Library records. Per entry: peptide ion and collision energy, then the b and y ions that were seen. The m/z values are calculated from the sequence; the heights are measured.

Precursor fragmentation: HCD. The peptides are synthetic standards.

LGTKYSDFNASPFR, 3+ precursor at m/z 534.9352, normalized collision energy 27
171.113 11 b2
175.119 15 y1
210.124 14 y3++
253.640 9 y4++
322.187 5 y2
346.180 3 y6++
383.193 3 b7++
400.255 3 b4
419.240 100 y3
506.272 80 y4
513.748 18 b9++
549.267 10 b10++
563.319 4 b5
577.309 62 y5
650.351 7 b6
666.323 3 y11++
691.352 30 y6
716.846 5 y12++
745.357 17 y13++
765.378 34 b7
838.421 4 y7
912.446 30 b8
1026.489 9 b9
1203.543 3 y10

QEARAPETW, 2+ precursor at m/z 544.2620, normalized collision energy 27
205.097 100 y1
258.108 11 b2
278.646 1 b5++
306.145 88 y2
327.172 1 b6++
329.146 2 b3
391.693 5 b7++
435.187 1 y3
442.217 19 b8++
485.247 6 b4
532.240 17 y4
556.284 13 b5
603.277 6 y5
653.337 2 b6
759.378 9 y6
782.379 56 b7
830.416 44 y7
883.427 62 b8
959.458 11 y8

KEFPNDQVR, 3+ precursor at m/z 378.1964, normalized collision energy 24
175.119 86 y1
258.145 9 b2
274.187 73 y2
364.688 7 y6++
402.246 38 y3
405.213 100 b3
502.266 36 b4
517.273 61 y4
616.309 22 b5
631.316 9 y5
731.336 13 b6

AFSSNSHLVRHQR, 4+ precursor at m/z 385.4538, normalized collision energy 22
175.119 1 y1
219.113 6 b2
306.145 1 b3
315.854 1 y7+++
344.865 1 y8+++
348.207 1 y5++
382.879 4 y9+++
404.749 3 y6++
411.890 11 y10+++
440.236 1 y3
440.901 100 y11+++
473.278 6 y7++
489.924 16 y12+++
516.794 9 y8++
573.816 18 y9++
617.332 12 y10++
660.848 7 y11++

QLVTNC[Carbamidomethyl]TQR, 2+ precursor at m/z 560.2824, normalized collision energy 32
175.119 11 y1
242.150 20 b2
282.632 1 y4++
303.178 6 y2
339.653 2 y5++
341.218 10 b3
390.177 6 y6++
404.225 11 y3
439.711 2 y7++
442.266 1 b4
556.309 1 b5
564.256 27 y4
678.299 41 y5
779.346 100 y6
878.415 82 y7
945.446 1 b8
991.499 7 y8